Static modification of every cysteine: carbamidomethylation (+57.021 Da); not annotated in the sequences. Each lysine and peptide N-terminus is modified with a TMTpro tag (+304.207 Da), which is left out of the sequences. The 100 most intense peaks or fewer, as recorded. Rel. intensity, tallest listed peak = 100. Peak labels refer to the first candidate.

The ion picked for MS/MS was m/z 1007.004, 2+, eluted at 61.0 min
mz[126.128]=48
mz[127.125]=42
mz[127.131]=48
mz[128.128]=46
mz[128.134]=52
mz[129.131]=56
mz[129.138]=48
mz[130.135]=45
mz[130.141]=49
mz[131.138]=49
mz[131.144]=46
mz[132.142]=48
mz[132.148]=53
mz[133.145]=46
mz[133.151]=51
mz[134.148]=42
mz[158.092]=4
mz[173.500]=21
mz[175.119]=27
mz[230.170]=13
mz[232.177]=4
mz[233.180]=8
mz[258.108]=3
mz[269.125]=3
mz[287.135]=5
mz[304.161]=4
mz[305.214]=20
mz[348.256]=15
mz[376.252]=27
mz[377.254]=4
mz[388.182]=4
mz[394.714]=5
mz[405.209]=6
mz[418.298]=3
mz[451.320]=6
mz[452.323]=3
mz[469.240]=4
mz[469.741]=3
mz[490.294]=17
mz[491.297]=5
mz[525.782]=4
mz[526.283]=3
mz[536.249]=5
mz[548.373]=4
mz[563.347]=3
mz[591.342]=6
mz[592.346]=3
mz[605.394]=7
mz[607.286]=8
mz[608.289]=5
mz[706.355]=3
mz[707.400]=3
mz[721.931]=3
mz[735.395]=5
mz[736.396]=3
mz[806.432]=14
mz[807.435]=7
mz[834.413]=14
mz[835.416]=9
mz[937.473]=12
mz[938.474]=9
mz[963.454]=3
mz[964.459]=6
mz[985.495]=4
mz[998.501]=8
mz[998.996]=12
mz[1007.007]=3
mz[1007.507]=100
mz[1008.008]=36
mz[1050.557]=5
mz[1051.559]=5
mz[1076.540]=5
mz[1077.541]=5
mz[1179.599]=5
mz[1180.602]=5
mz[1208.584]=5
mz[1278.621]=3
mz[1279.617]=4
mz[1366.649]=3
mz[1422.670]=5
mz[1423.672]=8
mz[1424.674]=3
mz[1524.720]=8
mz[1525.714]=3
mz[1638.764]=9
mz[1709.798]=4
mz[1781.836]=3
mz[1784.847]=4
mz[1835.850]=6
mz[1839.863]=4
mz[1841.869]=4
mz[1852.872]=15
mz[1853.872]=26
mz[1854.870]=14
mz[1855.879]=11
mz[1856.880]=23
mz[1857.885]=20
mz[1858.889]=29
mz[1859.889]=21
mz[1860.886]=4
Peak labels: y1 +R = 175.119, y2 +E = 304.161, y3 +T = 405.209, y4 +M = 536.249, y5 +A = 607.286, y6 +V = 706.355, y7 +Q = 834.413, y8 +E = 963.454, y9 +L = 1076.540, y11 +AM = 1278.621, y13 +GS = 1422.670, b1 +A = 376.252, b2 +N = 490.294, b3 +T = 591.342, b5 +GS = 735.395, b6 +A = 806.432, b7 +M = 937.473, b8 +L = 1050.557, b9 +E = 1179.599, y1-NH3 = 158.092, y2-NH3 = 287.135, y3-NH3 = 388.182, a1 = 348.256, a3 = 563.347, a5 = 707.400, prec-NH3++ = 998.501, prec++ = 1007.007, tag ion = 305.214, tag reporter = 126.128, tag reporter = 127.125, tag reporter = 127.131, tag reporter = 128.128, tag reporter = 128.134, tag reporter = 129.131, tag reporter = 129.138, tag reporter = 130.135, tag reporter = 130.141, tag reporter = 131.138, tag reporter = 131.144, tag reporter = 132.142, tag reporter = 132.148, tag reporter = 133.145, tag reporter = 133.151, tag reporter = 134.148, b1 isotope = 377.254, b2 isotope = 491.297, b3 isotope = 592.346, y5 isotope = 608.289, b5 isotope = 736.396, b6 isotope = 807.435, y7 isotope = 835.416, b7 isotope = 938.474, prec-NH3++ isotope = 998.996, b8 isotope = 1051.559, y9 isotope = 1077.541, b9 isotope = 1180.602
Call: ANTGSAMLEQVAMTER (0.99)
Molecular formula: C76[13C]7H142N22[15N]2O29S2
Monoisotopic mass: 2011.9992 Da
Share of listed intensity explained: 70%
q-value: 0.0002
Species: Rattus norvegicus

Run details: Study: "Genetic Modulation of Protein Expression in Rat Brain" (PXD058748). Sample source (organism): Rattus norvegicus. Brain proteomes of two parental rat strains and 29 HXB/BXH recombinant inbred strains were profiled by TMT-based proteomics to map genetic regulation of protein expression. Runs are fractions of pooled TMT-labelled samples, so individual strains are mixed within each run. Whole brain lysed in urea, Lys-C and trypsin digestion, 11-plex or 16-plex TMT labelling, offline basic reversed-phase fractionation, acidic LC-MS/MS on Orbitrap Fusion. Experimental condition: material: whole brain. Protein digestion was performed with trypsin. Mass spectrometer Orbitrap Fusion, fragmentation HCD.